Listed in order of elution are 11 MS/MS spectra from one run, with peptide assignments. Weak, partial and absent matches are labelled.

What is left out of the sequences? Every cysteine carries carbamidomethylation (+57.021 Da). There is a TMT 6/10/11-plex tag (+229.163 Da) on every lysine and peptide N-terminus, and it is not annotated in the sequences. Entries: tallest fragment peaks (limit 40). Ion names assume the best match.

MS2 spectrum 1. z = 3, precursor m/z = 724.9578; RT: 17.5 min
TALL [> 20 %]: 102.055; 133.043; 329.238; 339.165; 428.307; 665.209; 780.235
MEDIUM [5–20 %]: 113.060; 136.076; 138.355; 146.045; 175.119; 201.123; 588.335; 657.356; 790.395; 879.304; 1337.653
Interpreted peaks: 175.119 -> y1; 665.209 -> y4; 780.235 -> y5; 879.304 -> y6; 329.238 -> b1; 428.307 -> b2; 588.335 -> b3; 790.395 -> b5; 657.356 -> b4-H2O; 102.055 -> imm E; 133.043 -> imm C(cam); 136.076 -> imm Y
Candidate: VVCSDCNTEVDCY[Phospho]SR (confidence 98%)
Organism: Homo sapiens

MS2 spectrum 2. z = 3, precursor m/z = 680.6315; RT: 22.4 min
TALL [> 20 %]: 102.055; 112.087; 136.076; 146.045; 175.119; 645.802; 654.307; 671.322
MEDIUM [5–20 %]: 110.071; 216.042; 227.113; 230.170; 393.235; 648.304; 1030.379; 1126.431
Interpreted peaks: 175.119 -> y1; 1126.431 -> y10; 393.235 -> b1; 671.322 -> b3; 112.087 -> imm R-NH3; 136.076 -> imm Y; 216.042 -> imm Y(ph); 230.170 -> tag ion
Candidate: YYDSRPGGY[Phospho]GYGYGR (confidence 40%); else YYDSRPGGYGY[Phospho]GYGR (confidence 35%); else YYDSRPGGYGYGY[Phospho]GR (confidence 10%)
The fragments leave the site open.
Organism: Homo sapiens

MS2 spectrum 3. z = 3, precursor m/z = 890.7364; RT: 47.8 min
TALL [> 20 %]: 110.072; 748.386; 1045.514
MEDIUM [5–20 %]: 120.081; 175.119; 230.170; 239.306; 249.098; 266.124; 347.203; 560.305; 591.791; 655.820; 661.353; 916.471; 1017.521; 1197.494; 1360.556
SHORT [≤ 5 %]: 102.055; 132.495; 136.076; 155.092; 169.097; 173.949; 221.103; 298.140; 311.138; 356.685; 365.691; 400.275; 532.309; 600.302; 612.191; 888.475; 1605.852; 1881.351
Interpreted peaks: 175.119 -> y1; 347.203 -> y3; 1197.494 -> y9; 1360.556 -> y10; 400.275 -> b2; 560.305 -> b3; 661.353 -> b4; 748.386 -> b5; 916.471 -> b7; 1045.514 -> b8; 591.791 -> b9++; 655.820 -> b10++; 532.309 -> a3; 888.475 -> a7; 1017.521 -> a8; 169.097 -> internal-PA; 266.124 -> internal-HQ; 298.140 -> internal-PAE; 311.138 -> internal-YF; 102.055 -> imm E; 110.072 -> imm H; 120.081 -> imm F; 136.076 -> imm Y; 230.170 -> tag ion
Candidate: GLCTSPAEHQYFMTEY[Phospho]VATR (confidence 95%)
Organism: Homo sapiens

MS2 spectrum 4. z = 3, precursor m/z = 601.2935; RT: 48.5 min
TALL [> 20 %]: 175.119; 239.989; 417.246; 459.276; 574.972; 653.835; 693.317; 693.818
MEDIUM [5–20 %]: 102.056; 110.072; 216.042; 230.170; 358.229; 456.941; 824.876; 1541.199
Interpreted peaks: 175.119 -> y1; 417.246 -> y3; 358.229 -> b1; 459.276 -> b2; 693.317 -> b9++; 102.056 -> imm E; 216.042 -> imm Y(ph); 230.170 -> tag ion
Candidate: QTPSREY[Phospho]VDLER (confidence 80%); else QTPS[Phospho]REYVDLER (confidence 5%)
The fragments leave the site open.
Organism: Homo sapiens

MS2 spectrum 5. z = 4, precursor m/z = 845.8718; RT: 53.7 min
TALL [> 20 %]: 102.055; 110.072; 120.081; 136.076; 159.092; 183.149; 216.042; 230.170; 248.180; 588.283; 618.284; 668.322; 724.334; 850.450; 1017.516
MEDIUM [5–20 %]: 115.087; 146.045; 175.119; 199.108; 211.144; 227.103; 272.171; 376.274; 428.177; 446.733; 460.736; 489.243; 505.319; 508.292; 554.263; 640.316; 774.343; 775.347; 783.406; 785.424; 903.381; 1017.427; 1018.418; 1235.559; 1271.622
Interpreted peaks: 376.274 -> y1; 505.319 -> y2; 783.406 -> y4; 460.736 -> y5++; 1017.516 -> y6; 588.283 -> b3; 774.343 -> b5; 903.381 -> b6; 1017.427 -> b7; 102.055 -> imm E; 110.072 -> imm H; 120.081 -> imm F; 136.076 -> imm Y; 216.042 -> imm Y(ph); 230.170 -> tag ion
Candidate: NEDADENY[Phospho]FINEEDENLPHYDEK (confidence 90%)
Organism: Homo sapiens

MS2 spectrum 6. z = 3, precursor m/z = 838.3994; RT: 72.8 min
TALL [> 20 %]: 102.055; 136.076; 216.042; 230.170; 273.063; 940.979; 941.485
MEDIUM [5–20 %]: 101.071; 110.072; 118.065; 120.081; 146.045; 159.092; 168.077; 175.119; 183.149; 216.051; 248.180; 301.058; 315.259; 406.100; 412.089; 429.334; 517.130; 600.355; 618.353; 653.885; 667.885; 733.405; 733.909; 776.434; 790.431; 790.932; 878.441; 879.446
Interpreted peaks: 406.100 -> y3; 600.355 -> b3; 878.441 -> b5; 618.353 -> b6++; 667.885 -> b7++; 733.405 -> b8++; 790.431 -> b9++; 940.979 -> b11++; 517.130 -> y4-NH3; 315.259 -> a1; 101.071 -> imm Q; 102.055 -> imm E; 136.076 -> imm Y; 159.092 -> imm W; 216.042 -> imm Y(ph); 230.170 -> tag ion; 733.909 -> b8++ 13C; 790.932 -> b9++ 13C; 879.446 -> b5 13C
Candidate: IQEYDKVMNWDVQGY[Phospho]S (confidence 99%)
Organism: Homo sapiens

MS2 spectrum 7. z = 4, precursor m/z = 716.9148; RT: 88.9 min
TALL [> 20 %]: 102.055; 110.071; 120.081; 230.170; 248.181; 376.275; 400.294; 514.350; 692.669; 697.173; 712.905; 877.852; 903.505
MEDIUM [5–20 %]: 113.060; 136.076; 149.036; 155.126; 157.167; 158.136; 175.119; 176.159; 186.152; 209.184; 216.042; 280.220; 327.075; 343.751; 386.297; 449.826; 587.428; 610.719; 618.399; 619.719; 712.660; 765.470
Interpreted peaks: 376.275 -> y1; 618.399 -> y3; 765.470 -> y4; 587.428 -> b1; 343.751 -> b2++; 400.294 -> b3++; 449.826 -> b4++; 514.350 -> b5++; 619.719 -> b10+++; 712.660 -> p-NH3++++; 102.055 -> imm E; 120.081 -> imm F; 136.076 -> imm Y; 216.042 -> imm Y(ph); 230.170 -> tag ion; 712.905 -> p-NH3++++ 13C
Candidate: KVLVEQTKNEY[Phospho]FELK (confidence 95%)
Organism: Homo sapiens

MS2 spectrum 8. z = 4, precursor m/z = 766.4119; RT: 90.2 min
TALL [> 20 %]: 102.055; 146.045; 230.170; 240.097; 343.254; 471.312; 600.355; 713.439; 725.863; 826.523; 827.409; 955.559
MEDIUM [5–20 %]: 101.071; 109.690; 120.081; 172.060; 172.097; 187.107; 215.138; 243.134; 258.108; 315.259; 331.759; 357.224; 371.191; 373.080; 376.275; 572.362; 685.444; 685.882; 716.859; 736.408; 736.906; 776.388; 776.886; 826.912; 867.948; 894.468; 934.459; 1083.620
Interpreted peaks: 376.275 -> y1; 725.863 -> y7++; 776.388 -> y8++; 826.912 -> y9++; 343.254 -> b1; 471.312 -> b2; 600.355 -> b3; 713.439 -> b4; 826.523 -> b5; 955.559 -> b6; 1083.620 -> b7; 716.859 -> y7-H2O++; 315.259 -> a1; 572.362 -> a3; 685.444 -> a4; 215.138 -> internal-EI-CO; 240.097 -> internal-QE-H2O; 243.134 -> internal-EI; 258.108 -> internal-QE; 371.191 -> internal-QEI; 373.080 -> internal-EY[Phospho]; 101.071 -> imm Q; 102.055 -> imm E; 230.170 -> tag ion; 776.886 -> y8++ 13C
Candidate: IQEIIEQLDVTTSEY[Phospho]EKEK (confidence 95%)
Organism: Homo sapiens

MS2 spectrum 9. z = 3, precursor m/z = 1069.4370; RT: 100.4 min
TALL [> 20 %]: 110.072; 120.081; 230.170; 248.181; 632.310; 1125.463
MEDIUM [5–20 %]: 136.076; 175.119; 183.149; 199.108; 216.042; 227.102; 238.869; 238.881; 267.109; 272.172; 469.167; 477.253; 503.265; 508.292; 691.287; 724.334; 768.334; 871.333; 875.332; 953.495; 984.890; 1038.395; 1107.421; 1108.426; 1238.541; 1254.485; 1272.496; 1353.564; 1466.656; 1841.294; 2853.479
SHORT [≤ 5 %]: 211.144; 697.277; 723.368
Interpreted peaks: 175.119 -> y1; 768.334 -> y8; 1125.463 -> y11; 1238.541 -> y12; 1353.564 -> y13; 1466.656 -> y14; 503.265 -> b3; 632.310 -> b4; 875.332 -> b5; 1038.395 -> b6; 1272.496 -> b8; 984.890 -> b14++; 1108.426 -> y11-NH3; 1107.421 -> b7-H2O; 1254.485 -> b8-H2O; 183.149 -> internal-LP-CO; 199.108 -> internal-PE-CO; 211.144 -> internal-LP; 227.102 -> internal-PE; 267.109 -> internal-HE; 469.167 -> internal-HESD; 110.072 -> imm H; 120.081 -> imm F; 136.076 -> imm Y; 216.042 -> imm Y(ph); 230.170 -> tag ion
Candidate: GSEEY[Phospho]YSFHESDLDLPEMGSGSMSSR (confidence 90%)
Organism: Homo sapiens

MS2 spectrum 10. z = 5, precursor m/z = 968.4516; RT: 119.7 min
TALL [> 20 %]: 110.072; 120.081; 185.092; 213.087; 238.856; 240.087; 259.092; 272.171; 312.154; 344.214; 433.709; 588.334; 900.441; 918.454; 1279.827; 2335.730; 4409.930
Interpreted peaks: 272.171 -> y2; 344.214 -> b1; 588.334 -> b3; 918.454 -> b6; 900.441 -> b6-H2O; 185.092 -> internal-PD-CO; 213.087 -> internal-PD; 259.092 -> internal-EE; 312.154 -> internal-PDV; 110.072 -> imm H; 120.081 -> imm F
Candidate: NMIENSMFEEEPDVVDLAKEPCLHPLEPDEVEY[Phospho]EPR (confidence 60%)

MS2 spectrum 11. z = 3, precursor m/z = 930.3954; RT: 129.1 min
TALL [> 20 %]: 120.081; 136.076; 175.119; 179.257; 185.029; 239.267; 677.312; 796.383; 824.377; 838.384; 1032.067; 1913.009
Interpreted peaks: 175.119 -> y1; 838.384 -> y6; 677.312 -> b5; 824.377 -> b6; 796.383 -> a6; 120.081 -> imm F; 136.076 -> imm Y
Candidate: GMDSGFAGGEDEIY[Phospho]NVYDQAWR (confidence 60%)

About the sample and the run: Organism of origin: Homo sapiens. The sample: material: epithelial cells; health: HER2-positive breast cancer; extract: phosphotyrosine immunoprecipitation and IMAC phosphopeptide enrichment. The digesting enzyme was trypsin. Fragmentation was carried out by HCD, with Q Exactive as the instrument.